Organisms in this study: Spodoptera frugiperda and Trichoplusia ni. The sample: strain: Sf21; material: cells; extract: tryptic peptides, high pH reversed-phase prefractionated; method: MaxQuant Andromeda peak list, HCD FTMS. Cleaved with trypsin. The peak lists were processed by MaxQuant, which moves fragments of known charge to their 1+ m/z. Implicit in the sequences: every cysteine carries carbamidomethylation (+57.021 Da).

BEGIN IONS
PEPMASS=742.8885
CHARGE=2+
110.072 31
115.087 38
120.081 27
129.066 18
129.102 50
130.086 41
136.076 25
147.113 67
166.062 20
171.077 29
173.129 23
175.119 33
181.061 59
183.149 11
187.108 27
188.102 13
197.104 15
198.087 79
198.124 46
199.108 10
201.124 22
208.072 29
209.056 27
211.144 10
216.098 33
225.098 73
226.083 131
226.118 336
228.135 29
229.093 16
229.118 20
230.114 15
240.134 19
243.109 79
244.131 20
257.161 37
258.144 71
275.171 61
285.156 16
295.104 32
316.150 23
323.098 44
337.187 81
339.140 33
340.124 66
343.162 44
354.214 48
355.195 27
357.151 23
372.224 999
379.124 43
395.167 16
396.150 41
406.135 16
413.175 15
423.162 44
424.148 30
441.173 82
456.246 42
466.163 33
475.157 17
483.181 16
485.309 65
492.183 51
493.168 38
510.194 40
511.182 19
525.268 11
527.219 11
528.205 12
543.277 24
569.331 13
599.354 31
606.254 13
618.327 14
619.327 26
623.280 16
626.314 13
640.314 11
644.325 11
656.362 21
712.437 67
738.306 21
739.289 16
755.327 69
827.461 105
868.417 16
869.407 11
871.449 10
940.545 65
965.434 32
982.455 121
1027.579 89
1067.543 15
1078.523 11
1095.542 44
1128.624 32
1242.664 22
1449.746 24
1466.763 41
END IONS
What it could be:
* QNNTSLDLNIPQK (prob. 99%)
Mods: none
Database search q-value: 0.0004
Ions assigned: 129.102 (y1-H2O), 130.086 (y1-NH3), 147.113 (y1), 173.129 (internal-SL-CO), 183.149 (internal-IP-CO), 188.102 (internal-NT-CO), 198.087 (internal-NT-H2O), 198.124 (internal-PQ-CO), 201.124 (internal-SL), 211.144 (internal-IP), 216.098 (internal-NT), 225.098 (b2-H2O), 226.083 (b2-NH3), 226.118 (internal-PQ), 228.135 (internal-LN), 229.093 (internal-NN), 229.118 (internal-LD), 243.109 (b2), 257.161 (y2-H2O), 258.144 (y2-NH3), 275.171 (y2), 316.150 (internal-SLD), 339.140 (b3-H2O), 340.124 (b3-NH3), 343.162 (internal-DLN), 354.214 (y3-H2O), 355.195 (y3-NH3), 357.151 (b3), 372.224 (y3), 441.173 (b4-NH3), 456.246 (internal-LDLN), 485.309 (y4), 527.219 (b5-H2O), 528.205 (b5-NH3), 599.354 (y5), 712.437 (y6), 755.327 (b7-H2O), 827.461 (y7), 868.417 (b8-H2O), 869.407 (b8-NH3), 940.545 (y8), 982.455 (b9-H2O), 1027.579 (y9), 1095.542 (b10-H2O), 1128.624 (y10), 1242.664 (y11)